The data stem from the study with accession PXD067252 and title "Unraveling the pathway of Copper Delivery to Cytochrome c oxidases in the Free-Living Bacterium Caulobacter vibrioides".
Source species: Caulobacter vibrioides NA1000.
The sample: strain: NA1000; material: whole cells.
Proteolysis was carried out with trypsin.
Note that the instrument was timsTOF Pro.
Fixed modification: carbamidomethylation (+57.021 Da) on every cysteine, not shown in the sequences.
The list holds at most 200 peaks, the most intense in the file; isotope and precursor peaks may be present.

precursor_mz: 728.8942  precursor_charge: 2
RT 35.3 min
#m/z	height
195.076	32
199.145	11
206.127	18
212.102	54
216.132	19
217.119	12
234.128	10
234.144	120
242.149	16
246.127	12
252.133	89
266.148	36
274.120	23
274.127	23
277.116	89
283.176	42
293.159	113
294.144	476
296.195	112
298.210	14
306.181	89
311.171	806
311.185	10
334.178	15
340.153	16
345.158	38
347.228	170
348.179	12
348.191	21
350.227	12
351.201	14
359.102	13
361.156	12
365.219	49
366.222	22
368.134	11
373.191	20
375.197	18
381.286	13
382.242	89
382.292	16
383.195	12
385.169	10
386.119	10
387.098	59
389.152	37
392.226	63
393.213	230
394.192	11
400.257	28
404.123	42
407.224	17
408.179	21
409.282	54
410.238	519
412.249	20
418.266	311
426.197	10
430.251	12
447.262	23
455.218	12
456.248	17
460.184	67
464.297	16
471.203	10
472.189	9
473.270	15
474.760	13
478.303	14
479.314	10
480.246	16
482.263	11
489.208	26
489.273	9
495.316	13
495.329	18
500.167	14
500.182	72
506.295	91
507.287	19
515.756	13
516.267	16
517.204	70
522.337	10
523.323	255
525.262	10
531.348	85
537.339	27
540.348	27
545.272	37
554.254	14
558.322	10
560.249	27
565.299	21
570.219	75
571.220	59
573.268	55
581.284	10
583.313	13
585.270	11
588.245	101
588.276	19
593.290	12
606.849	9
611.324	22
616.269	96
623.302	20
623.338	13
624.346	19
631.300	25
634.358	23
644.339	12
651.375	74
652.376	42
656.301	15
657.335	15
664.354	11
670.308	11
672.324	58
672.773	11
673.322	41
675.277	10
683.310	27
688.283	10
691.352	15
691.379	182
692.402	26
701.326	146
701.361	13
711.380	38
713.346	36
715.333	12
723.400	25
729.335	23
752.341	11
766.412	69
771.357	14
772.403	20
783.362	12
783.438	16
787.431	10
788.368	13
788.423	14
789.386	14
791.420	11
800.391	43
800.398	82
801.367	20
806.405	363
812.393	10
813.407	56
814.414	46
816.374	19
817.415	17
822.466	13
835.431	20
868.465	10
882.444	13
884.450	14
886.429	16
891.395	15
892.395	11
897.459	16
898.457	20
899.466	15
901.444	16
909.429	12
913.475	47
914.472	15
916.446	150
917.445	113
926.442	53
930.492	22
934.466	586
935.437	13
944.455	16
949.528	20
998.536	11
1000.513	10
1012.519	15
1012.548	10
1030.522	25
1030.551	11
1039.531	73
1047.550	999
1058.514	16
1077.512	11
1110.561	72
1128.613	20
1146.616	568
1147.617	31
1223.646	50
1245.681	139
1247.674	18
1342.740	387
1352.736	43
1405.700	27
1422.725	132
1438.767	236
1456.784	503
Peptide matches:
1) NPVVLQDCIAISK - 0.99
Calculated monoisotopic mass: 1455.7756 Da
Error: -1.2 ppm
Explained intensity: 70%
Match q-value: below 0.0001
Measured neutral mass: 1455.774 Da
Explained peaks:
1047.55: y9
311.17: b3
934.47: y8
1146.62: y10
410.24: b4
1456.78: prec
294.14: b3-NH3
1342.74: y12
806.41: y7
418.27: y4
523.32: b5
393.21: b4-NH3
691.38: y6
347.23: y3
916.45: y8-H2O
1245.68: y11
234.14: y2
293.16: b3-H2O
917.45: y8-H2O 13C
296.20: PVV internal
506.30: b5-NH3
382.24: a4
531.35: y5
651.38: b6
1039.53: b9
1110.56: b10
517.20: LQDC internal
766.41: b7
460.18: DCIA internal
392.23: b4-H2O
212.10: b2
409.28: PVVL internal
926.44: b8
1223.65: b11
404.12: QDC internal
652.38: b6 13C
283.18: a3
345.16: CIA internal
195.08: b2-NH3
1147.62: y10 13C
400.26: y4-H2O
537.34: PVVLQ internal
1030.52: y9-NH3
634.36: b6-NH3
274.12: CI internal
565.30: y10-NH3 2+
1128.61: y10-H2O
216.13: y2-H2O
495.33: a5
456.25: VLQD internal
242.15: LQ internal
789.39: y7-NH3
298.21: IAI internal
246.13: CI-CO internal
217.12: y2-NH3
199.15: VV internal